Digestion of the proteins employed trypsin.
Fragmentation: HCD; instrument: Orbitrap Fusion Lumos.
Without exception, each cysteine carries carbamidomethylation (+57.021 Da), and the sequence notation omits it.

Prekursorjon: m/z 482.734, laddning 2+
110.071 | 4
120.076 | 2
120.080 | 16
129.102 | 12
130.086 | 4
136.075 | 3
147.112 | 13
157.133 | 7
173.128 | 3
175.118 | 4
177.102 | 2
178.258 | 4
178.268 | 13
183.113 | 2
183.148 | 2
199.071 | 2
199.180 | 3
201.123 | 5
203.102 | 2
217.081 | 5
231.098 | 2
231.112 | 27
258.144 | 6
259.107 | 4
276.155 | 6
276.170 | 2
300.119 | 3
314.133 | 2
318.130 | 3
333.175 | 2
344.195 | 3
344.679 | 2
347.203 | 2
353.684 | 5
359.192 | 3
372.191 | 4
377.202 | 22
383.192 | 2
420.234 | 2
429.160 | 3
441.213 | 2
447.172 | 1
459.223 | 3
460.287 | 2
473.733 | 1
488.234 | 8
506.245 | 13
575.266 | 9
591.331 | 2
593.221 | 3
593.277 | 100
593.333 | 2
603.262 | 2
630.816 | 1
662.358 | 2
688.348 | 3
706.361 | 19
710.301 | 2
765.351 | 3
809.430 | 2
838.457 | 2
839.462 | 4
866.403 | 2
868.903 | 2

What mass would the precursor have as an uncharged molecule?
Subtract 1.00728 from the m/z and multiply the result by 2: 963.453 Da.

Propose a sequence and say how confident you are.
[Gln->pyro-Glu]-QFLSETEK (0.99)

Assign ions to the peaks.
120.080 (imm(F)), 129.102 (y1-H2O), 130.086 (y1-NH3), 147.112 (y1), 173.128 (LS-CO internal), 183.113 (LS-H2O internal), 199.071 (SE-H2O internal), 201.123 (LS internal), 203.102 (ET-CO internal), 217.081 (SE internal), 231.098 (ET internal), 231.112 (a2), 258.144 (y2-H2O), 259.107 (b2), 276.155 (y2), 300.119 (SET-H2O internal), 318.130 (SET internal), 344.195 (a3), 344.679 (y6-H2O++), 353.684 (y6++), 359.192 (y3-H2O), 372.191 (b3), 377.202 (y3), 441.213 (b4-H2O), 447.172 (SETE internal), 459.223 (b4), 473.733 (parent-H2O++), 488.234 (y4-H2O), 506.245 (y4), 575.266 (y5-H2O), 593.277 (y5), 688.348 (y6-H2O), 706.361 (y6)

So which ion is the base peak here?
For m/z 593.277, the assignment is y5: the last 5 residues (SETEK), charge 1+.

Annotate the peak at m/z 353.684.
Ion y6++ is the peak at m/z 353.684: the last 6 residues (LSETEK), charge 2+.